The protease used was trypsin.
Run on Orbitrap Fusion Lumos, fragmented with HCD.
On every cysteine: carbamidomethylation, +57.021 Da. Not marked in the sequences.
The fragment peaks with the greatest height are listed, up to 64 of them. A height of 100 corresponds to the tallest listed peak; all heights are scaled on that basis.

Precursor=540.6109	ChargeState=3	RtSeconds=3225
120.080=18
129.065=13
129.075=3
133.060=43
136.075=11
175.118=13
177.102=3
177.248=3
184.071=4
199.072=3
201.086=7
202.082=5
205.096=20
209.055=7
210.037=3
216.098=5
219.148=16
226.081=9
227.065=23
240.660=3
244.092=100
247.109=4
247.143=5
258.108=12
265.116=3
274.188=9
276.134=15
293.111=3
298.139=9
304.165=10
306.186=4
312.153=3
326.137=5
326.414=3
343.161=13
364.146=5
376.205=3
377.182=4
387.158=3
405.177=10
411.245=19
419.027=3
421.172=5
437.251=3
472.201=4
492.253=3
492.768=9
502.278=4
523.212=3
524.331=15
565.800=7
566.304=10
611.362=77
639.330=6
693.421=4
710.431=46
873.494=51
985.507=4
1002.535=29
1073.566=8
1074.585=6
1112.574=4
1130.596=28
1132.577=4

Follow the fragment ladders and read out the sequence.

The neutral mass calculated from the precursor m/z 540.6109 and charge 3+ is 1618.811 Da.

Series: y; read from: C-terminus; start: water plus a proton (19.018):
y1 175.118: +156.100 = R
y2 274.188: +99.070 = V
y3 411.245: +137.057 = H
y4 524.331: +113.086 = L/I
y5 611.362: +87.031 = S
y6 710.431: +99.069 = V
y7 873.494: +163.063 = Y
y8 1002.535: +129.041 = E
y9 1073.566: +71.031 = A
y10 1130.596: +57.030 = G
MH+ - last y ion: 489.22 = an open gap

b ions, from the N-terminus, starting at a proton (1.007):
b2 244.092: +243.085 = tentatively D + Q, or E + N, or G + W, order unknown
b3 343.161: +99.069 = V

Given the precursor mass, the b ion at 343.161 and the y ion at 1130.596 break bonds that are 147.07 apart: F

These singly charged ions give only part of the sequence: {243.085}VFGAEYVSLHVR. L = Leu or Ile.

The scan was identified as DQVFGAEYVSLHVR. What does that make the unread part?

Gap 243.085 -> DQ (243.086)
Calculated mass 1618.810 Da; observed 1618.811 Da.

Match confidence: very high, 99%
Fragment ions:
- 175.118: y1
- 274.188: y2
- 411.245: y3
- 524.331: y4
- 611.362: y5
- 306.186: y5++
- 710.431: y6
- 873.494: y7
- 437.251: y7++
- 1002.535: y8
- 1073.566: y9
- 1130.596: y10
- 565.800: y10++
- 639.330: y11++
- 244.092: b2
- 343.161: b3
- 985.507: y8-NH3
- 492.768: y8-H2O++
- 1112.574: y10-H2O
- 226.081: b2-H2O
- 227.065: b2-NH3
- 326.137: b3-NH3
- 216.098: a2
- 129.065: int. GA
- 177.102: int. FG-CO
- 201.086: int. AE
- 205.096: int. FG
- 219.148: int. VF-CO
- 247.143: int. VF
- 258.108: int. GAE
- 265.116: int. EY-CO
- 276.134: int. FGA
- 293.111: int. EY
- 304.165: int. VFG
- 405.177: int. FGAE
- 421.172: int. GAEY
- 120.080: imm(F)
- 136.075: imm(Y)
- 566.304: y10++ isotope